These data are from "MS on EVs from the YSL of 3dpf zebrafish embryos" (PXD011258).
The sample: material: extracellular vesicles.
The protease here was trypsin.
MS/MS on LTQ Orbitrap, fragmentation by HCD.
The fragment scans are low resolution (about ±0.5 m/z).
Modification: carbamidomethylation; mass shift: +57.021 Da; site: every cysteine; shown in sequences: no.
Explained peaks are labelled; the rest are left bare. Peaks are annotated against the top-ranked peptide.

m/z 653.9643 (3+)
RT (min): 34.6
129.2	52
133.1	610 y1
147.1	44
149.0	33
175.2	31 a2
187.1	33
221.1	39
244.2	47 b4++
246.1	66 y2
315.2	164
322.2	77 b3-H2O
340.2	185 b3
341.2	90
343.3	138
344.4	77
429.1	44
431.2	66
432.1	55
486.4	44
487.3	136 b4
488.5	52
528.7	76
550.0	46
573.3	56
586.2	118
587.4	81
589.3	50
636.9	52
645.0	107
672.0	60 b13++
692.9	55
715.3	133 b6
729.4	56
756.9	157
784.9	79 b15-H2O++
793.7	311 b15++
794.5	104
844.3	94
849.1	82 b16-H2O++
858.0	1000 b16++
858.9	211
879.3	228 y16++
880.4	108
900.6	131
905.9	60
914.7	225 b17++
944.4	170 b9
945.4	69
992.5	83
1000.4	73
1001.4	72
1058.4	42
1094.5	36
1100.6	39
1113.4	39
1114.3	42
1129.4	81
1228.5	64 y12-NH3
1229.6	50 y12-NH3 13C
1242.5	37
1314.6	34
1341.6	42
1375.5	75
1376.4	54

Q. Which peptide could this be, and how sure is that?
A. TTHFVEGGDAGNREDQIN
Match probability: 99%

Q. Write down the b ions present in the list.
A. b3, b4, b6, b9, b13, b15, b16 and b17.

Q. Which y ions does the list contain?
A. y1, y2 and y16.

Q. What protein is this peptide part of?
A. Large ribosomal subunit protein uL30 (rpl7, Q6Q417), residues 222 to 239.